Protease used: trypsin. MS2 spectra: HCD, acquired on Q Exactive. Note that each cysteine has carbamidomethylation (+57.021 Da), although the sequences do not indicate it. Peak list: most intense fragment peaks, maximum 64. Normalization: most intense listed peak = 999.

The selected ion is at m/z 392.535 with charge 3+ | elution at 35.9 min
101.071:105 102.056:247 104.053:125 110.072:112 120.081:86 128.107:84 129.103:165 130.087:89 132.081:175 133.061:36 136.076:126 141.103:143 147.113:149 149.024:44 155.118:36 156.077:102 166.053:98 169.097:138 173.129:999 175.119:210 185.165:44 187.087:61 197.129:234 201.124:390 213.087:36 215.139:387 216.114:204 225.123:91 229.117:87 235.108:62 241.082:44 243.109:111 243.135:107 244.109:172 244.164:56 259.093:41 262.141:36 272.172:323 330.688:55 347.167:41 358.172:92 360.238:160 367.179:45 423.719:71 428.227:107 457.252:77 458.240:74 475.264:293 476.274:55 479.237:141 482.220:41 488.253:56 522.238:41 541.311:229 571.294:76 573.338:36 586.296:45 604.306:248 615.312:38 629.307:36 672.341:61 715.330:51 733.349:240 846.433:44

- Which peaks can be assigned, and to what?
  y1 +K (147.113), y3 +GR (360.238), y4 +N[Deamidated] (475.264), y5 +E (604.306), y6 +E (733.349), y6++ (367.179), y7 +L (846.433), y7++ (423.719), b2 +TV (201.124), y1-H2O (129.103), y1-NH3 (130.087), y4-H2O (457.252), y4-NH3 (458.240), y5-H2O (586.296), y6-H2O++ (358.172), y8-H2O++ (479.237), a2 (173.129), immonium E (102.056)

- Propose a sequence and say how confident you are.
  TVELEEN[Deamidated]GRK
Probability correct: 99%

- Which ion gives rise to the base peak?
  The m/z 173.129 peak is a2, meaning the first 2 residues (TV), charge 1+, minus CO.

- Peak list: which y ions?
  y1, y3, y4, y5, y6 and y7.

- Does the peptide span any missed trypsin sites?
  1, located after R9.